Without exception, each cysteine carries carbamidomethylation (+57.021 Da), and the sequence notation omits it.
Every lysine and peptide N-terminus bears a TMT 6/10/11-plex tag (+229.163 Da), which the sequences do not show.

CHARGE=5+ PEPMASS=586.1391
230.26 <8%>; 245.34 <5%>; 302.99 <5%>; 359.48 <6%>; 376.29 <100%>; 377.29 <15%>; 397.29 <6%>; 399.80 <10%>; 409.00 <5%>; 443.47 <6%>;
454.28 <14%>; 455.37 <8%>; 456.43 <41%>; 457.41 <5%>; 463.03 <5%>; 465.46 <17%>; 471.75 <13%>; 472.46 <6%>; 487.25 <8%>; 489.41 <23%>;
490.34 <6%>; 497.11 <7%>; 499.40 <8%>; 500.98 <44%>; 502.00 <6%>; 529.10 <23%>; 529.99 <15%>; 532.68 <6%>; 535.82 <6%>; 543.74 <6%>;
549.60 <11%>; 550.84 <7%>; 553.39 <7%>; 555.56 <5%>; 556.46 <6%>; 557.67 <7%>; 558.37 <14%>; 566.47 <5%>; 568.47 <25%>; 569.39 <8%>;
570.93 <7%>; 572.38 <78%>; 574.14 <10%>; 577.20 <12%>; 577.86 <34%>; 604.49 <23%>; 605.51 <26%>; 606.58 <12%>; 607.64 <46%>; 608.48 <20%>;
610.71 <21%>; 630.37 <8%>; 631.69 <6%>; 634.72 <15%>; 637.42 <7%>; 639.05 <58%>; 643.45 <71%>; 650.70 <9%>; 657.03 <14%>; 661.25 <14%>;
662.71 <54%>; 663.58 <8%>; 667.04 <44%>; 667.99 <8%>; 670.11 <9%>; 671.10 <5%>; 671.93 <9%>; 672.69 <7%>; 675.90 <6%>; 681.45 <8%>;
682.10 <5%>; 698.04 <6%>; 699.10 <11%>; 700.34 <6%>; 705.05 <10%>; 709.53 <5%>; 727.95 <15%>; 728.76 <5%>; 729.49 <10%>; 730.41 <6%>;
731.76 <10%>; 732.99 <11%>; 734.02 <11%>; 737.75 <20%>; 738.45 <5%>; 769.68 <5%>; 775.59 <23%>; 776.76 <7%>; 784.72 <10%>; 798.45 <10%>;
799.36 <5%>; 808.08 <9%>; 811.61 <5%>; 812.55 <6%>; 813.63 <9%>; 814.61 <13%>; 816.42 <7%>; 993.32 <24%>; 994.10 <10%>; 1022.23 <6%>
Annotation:
376.29,y1 +K
489.41,y2 +I
604.49,y3 +D
650.70,y8^2
572.38,y12^3
643.45,y14^3 +NV
667.04,y15^3 +A
630.37,b4
729.49,b5 +V
816.42,b6 +S
500.98,b8^2 +LA
607.64,b10^2 +NV
671.93,b11^2 +E
814.61,b14^2 +GDL
993.32,b15^2 +K
798.45,b6-H2O
487.25,a3
377.29,y1 iso1
490.34,y2 iso1
730.41,b5 iso1
799.36,b6-H2O iso1
Interpretation: GEVDVSLANVEGDLKGPALDIK
Chance of being right: 0.99
Mods: only the fixed ones; Error: -1.4 ppm; Matched intensity: 38%; Cleavages seen: 12 of 21; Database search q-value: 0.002; Species: Homo sapiens; Stretches of unproven order: G1-D4, N9-V10, G12-L14, G16-L19

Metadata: The sample was taken from Homo sapiens. Peptides were generated by digestion with trypsin. The spectra come from Orbitrap Fusion Lumos, and fragmentation was by CID. Fragment m/z values are accurate only to about 0.5.